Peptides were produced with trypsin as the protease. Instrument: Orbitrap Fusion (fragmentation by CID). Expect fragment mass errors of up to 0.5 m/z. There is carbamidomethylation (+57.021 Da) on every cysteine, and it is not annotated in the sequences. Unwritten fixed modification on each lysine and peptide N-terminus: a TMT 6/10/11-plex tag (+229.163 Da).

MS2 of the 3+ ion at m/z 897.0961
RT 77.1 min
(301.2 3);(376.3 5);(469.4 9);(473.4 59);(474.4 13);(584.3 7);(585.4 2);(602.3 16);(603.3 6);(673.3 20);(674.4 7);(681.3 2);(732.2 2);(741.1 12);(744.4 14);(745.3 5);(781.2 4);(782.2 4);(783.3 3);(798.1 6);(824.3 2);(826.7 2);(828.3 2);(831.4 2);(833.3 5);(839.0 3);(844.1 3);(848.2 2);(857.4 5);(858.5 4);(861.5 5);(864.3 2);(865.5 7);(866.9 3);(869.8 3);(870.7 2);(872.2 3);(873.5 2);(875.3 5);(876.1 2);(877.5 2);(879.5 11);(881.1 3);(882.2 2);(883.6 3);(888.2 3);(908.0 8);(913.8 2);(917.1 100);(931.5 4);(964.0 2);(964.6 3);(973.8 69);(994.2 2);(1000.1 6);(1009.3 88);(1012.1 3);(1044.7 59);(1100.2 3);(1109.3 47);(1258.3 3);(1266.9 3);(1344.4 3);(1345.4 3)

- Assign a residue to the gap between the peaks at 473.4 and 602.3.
  Here the gap is 128.9, a match for glutamate (E) with its residue mass of 129.0.

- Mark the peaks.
  376.3: y1 +K; 473.4: y2 +P; 602.3: y3 +E; 744.4: y5 +AA; 301.2: b1 +A; 469.4: b3 +PA; 824.3: b6 +PEE; 1344.4: b10; 917.1: b14(2+); 973.8: b15(2+) +L; 1009.3: b16(2+) +A; 1044.7: b17(2+) +A; 1109.3: b18(2+) +E; 673.3: y4 or y10(2+); 474.4: y2 isotope; 603.3: y3 isotope; 745.3: y5 isotope; 1345.4: b10 isotope

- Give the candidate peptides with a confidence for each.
  APAPEEEM[+15.9949]DECEQALAAEPK
Chance of being right: 0.90
Alternative assignments: APAP[+15.9949]EEEMDECEQALAAEPK, probability 0.05

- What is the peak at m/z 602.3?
  Ion: y3. m/z: 602.3. Corresponds to the last 3 residues (EPK), charge 1+.

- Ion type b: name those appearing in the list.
  b1, b3, b6, b10, b14, b15, b16, b17 and b18.

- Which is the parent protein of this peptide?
  Elongation factor 1-gamma (EEF1G, P26641), residues 256 to 275.